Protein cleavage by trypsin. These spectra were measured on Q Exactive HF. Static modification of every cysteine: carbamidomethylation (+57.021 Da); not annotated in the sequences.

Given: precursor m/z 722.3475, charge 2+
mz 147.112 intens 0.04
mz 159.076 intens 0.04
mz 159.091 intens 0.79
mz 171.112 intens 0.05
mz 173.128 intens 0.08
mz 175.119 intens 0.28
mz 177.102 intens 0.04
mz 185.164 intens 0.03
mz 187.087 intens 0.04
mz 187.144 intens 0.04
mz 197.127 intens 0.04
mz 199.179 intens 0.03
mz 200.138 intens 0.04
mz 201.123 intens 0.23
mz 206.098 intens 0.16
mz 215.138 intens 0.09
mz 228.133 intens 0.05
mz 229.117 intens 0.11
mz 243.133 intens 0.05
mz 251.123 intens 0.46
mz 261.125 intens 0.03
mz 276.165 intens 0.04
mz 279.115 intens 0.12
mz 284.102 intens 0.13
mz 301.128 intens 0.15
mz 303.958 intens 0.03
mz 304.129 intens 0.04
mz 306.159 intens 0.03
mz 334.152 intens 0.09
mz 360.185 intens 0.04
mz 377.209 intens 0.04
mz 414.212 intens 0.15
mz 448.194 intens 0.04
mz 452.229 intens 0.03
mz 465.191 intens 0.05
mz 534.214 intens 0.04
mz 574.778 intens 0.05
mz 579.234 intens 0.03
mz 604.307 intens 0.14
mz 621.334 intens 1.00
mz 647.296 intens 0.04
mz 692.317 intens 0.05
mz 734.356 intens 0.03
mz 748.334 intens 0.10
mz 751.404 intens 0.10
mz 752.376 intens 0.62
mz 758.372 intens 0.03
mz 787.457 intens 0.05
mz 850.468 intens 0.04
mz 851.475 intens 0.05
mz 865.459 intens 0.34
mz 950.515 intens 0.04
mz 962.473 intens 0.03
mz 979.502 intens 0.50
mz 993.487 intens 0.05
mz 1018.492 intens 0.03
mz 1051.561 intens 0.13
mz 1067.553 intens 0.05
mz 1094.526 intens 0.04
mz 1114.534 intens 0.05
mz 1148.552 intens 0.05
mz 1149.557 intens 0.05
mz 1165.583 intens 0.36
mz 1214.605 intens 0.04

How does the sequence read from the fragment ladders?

The precursor at m/z 722.3475, charge 2+, has a neutral mass of 1442.680 Da.

y series, reading in from the C-terminus, initial value water plus a proton (19.018):
y1 175.119: +156.101 = R
y2 276.165: +101.046 = T
y3 377.209: +101.044 = T
y5 621.334: +244.125 = a gap that may be F + P, or L/I + M (this step gives no order)
y6 752.376: +131.042 = M
y7 865.459: +113.083 = L/I
y8 979.502: +114.043 = N
y9 1165.583: +186.081 = W
From the final y ion to the whole peptide (MH+): 278.10 = a gap that may be D + Y, or F + M (this step gives no order)

b ions in order from the N-terminus, measured from a proton (1.007):
b2 279.115: +278.108 = a gap that may be D + Y, or F + M (this step gives no order)
b3 465.191: +186.076 = W
b4 579.234: +114.043 = N
b5 692.317: +113.083 = L/I

From these steps alone: {278.108}WNLM{244.125}TTR. Each L may be isoleucine.

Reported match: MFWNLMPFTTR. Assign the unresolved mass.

Gap 278.108 -> MF (278.109)
Gap 244.125 -> PF (244.121)
The whole peptide comes to 1442.684 Da, against 1442.680 measured.

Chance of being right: 99%
Marked peaks:
175.119: y1
276.165: y2
377.209: y3
621.334: y5
752.376: y6
865.459: y7
979.502: y8
1165.583: y9
279.115: b2
465.191: b3
579.234: b4
692.317: b5
360.185: y3-NH3
604.307: y5-NH3
734.356: y6-H2O
962.473: y8-NH3
1148.552: y9-NH3
574.778: y9-NH3^2+
251.123: a2
200.138: int NL-CO
228.133: int NL
301.128: int WN
306.159: int FW-CO
334.152: int FW
414.212: int WNL
448.194: int FWN
159.091: immonium W
1149.557: y9-NH3 M+1